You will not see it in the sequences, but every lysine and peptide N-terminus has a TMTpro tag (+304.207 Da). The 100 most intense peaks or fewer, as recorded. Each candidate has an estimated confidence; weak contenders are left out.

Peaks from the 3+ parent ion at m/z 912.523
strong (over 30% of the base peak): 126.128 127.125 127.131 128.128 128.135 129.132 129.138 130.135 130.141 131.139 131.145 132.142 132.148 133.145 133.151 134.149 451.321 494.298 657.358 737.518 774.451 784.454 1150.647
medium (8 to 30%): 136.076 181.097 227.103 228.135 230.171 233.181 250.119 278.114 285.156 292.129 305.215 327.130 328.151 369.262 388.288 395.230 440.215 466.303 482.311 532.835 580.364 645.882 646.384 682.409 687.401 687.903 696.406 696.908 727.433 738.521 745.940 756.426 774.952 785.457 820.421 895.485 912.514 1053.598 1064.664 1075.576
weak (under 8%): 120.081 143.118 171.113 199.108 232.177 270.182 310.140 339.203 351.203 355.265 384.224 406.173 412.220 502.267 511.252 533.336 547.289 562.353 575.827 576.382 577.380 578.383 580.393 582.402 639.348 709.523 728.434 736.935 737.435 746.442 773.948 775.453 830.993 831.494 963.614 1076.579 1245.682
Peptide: KPETPETVGIYQGFEK, 0.99
PTMs: only the fixed ones; Calculated monoisotopic mass: 2734.5363 Da; Matched intensity: 79%; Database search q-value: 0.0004; Protein match: Protein kinase C delta type (Prkcd, P09215); Taxon: Rattus norvegicus
Interpreted peaks:
* 120.081 = Imm-F
* 126.128 = reporter
* 127.125 = reporter
* 127.131 = reporter
* 128.128 = reporter
* 128.135 = reporter
* 129.132 = reporter
* 129.138 = reporter
* 130.135 = reporter
* 130.141 = reporter
* 131.139 = reporter
* 131.145 = reporter
* 132.142 = reporter
* 132.148 = reporter
* 133.145 = reporter
* 133.151 = reporter
* 134.149 = reporter
* 136.076 = Imm-Y
* 143.118 = int(GI-CO)
* 171.113 = int(GI)
* 181.097 = int(TP-H2O)
* 199.108 = int(TP)
* 227.103 = int(PE)
* 270.182 = int(VGI)
* 292.129 = int(YQ)
* 305.215 = intact tag
* 310.140 = int(PET-H2O)
* 328.151 = int(PET)
* 369.262 = b1(2+)
* 451.321 = y1
* 482.311 = b3(2+)
* 532.835 = b4(2+)
* 533.336 = b4(2+)+i
* 562.353 = y2-H2O
* 580.364 = y2
* 645.882 = b6(2+)
* 646.384 = b6(2+)+i
* 687.401 = b7-H2O(2+)
* 687.903 = b7-H2O(2+)+i
* 696.406 = b7(2+)
* 696.908 = b7(2+)+i
* 709.523 = a1
* 727.433 = y3
* 728.434 = y3+i
* 736.935 = b8-H2O(2+)
* 737.435 = b8-H2O(2+)+i
* 737.518 = b1
* 738.521 = b1+i
* 745.940 = b8(2+)
* 746.442 = b8(2+)+i
* 774.451 = b9(2+)
* 774.952 = b9(2+)+i
* 775.453 = b9(2+)+2i
* 784.454 = y4
* 785.457 = y4+i
* 830.993 = b10(2+)
* 831.494 = b10(2+)+i
* 895.485 = y5-NH3
* 963.614 = b3
* 1064.664 = b4
* 1075.576 = y6
* 1076.579 = y6+i
* 1245.682 = y8

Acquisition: Source organism: Rattus norvegicus. Recorded for this sample: material: whole brain. Proteolytic enzyme: trypsin. Instrument used: Orbitrap Fusion. Fragmentation used: HCD.